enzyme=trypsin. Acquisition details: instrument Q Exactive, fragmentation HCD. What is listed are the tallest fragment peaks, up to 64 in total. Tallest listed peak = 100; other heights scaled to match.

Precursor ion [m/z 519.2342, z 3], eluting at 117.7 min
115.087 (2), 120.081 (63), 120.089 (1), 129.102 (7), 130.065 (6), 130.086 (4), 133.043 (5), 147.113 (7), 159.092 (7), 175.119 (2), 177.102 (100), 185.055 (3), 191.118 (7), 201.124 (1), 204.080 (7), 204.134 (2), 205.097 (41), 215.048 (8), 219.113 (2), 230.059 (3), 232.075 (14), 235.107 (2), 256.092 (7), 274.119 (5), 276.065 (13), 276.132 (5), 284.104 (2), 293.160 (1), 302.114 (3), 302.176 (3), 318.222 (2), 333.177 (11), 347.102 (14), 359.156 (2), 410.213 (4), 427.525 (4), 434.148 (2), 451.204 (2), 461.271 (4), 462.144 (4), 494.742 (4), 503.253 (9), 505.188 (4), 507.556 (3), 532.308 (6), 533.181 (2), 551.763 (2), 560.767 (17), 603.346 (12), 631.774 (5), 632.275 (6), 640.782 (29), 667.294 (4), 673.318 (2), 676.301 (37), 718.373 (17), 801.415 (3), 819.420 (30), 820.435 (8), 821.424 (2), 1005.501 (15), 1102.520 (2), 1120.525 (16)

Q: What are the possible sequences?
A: GFAC[+57.0215]DWTDAAKGEK
Estimated probability: 99%
Other contenders: none found

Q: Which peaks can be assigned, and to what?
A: 147.113 [y1], 333.177 [y3], 461.271 [y4], 532.308 [y5], 603.346 [y6], 302.176 [y6(2+)], 718.373 [y7], 819.420 [y8], 410.213 [y8(2+)], 1005.501 [y9], 503.253 [y9(2+)], 1120.525 [y10], 560.767 [y10(2+)], 427.525 [y11(3+)], 676.301 [y12(2+)], 451.204 [y12(3+)], 205.097 [b2], 276.132 [b3], 129.102 [y1-H2O], 130.086 [y1-NH3], 801.415 [y8-H2O], 494.742 [y9-NH3(2+)], 1102.520 [y10-H2O], 551.763 [y10-H2O(2+)], 632.275 [y11-NH3(2+)], 667.294 [y12-H2O(2+)], 533.181 [b5-H2O], 177.102 [a2], 191.118 [FA-CO internal], 204.080 [AC[+57.0215]-CO internal], 219.113 [FA internal], 232.075 [AC[+57.0215] internal], 274.119 [DW-CO internal], 276.065 [C[+57.0215]D internal], 302.114 [DW internal], 347.102 [AC[+57.0215]D internal], 359.156 [TDAA internal], 462.144 [C[+57.0215]DW internal], 120.081 [imm. F], 133.043 [imm. C(cam)], 159.092 [imm. W]